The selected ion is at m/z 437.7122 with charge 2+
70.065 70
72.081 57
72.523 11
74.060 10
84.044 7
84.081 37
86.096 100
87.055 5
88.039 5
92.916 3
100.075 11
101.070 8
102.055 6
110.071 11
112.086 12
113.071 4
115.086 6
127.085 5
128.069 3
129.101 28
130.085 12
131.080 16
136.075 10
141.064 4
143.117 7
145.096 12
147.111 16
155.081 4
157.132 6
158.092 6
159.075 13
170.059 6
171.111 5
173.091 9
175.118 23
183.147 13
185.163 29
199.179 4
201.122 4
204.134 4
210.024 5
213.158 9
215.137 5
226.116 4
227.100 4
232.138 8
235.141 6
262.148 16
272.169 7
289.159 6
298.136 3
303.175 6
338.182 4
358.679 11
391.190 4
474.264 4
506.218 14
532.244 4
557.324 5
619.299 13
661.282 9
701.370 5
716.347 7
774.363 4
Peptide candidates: {"SAPLDESR": "99%"}
Mods: none; Theoretical neutral mass: 873.4192 Da; Bond coverage: 6 of 7; From protein: RNA polymerase sigma factor (rpoE, A0A0K2GA48); Protein positions: 2-9; Organism: Nitrospira moscoviensis; Precursor neutral mass: 873.410 Da; Residues the ladder does not order: S1-A2
Marked peaks: y1 175.118, y2 262.148, y3 391.190, y4 506.218, y5 619.299, y6 716.347, y6++ 358.679, b2 159.075, y1-NH3 158.092, b2-H2O 141.064, a2 131.080, immonium P 70.065, immonium E-H2O 84.044, immonium L/I 86.096, immonium D 88.039, immonium E 102.055, immonium R-NH3 112.086

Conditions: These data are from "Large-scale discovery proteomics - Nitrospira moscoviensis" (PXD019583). Species: Nitrospira moscoviensis. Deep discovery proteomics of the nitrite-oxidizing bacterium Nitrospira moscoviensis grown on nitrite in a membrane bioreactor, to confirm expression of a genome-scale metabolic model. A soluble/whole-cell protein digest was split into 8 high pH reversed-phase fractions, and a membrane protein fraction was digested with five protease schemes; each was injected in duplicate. Experimental condition: run type: fraction series; strain: M-1; genome: NZ_CP011801.1; material: cells; medium: NOB mineral salts medium with nitrite; setting: membrane bioreactor, steady state; extract: soluble protein fraction, high pH reversed-phase fractionated; fraction: high pH fraction 1. Peptides were produced with trypsin as the protease. The measurements were made on Q Exactive.